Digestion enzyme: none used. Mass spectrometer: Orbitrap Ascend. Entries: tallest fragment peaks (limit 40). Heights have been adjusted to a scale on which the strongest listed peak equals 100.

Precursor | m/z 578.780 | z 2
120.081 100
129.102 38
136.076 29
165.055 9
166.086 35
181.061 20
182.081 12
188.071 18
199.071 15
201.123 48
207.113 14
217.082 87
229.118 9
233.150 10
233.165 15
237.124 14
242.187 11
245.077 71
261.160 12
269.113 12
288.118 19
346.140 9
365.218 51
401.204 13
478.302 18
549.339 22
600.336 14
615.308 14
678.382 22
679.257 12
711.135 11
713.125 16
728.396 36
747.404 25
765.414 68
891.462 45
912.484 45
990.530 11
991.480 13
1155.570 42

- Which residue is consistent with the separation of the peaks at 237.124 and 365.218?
  Observed difference: 128.094. Matching residue: lysine (K). Residue mass: 128.095.

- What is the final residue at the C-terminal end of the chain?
  F = phenylalanine.

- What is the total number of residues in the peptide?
  It contains 10 residues.

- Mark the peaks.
  166.086 is y1 +F; 237.124 is y2 +A; 365.218 is y3 +K; 478.302 is y4 +I; 549.339 is y5 +A; 678.382 is y6 +E; 765.414 is y7 +S; 912.484 is y8 +F; 245.077 is b2 +DE; 679.257 is b6; 991.480 is b9 +IKA; 747.404 is y7-H2O; 217.082 is a2; 242.187 is int. IK; 288.118 is int. SEA; 401.204 is int. SEAI; 120.081 is F immonium

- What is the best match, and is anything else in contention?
  DEFSEAIKAF
Estimated confidence: 99%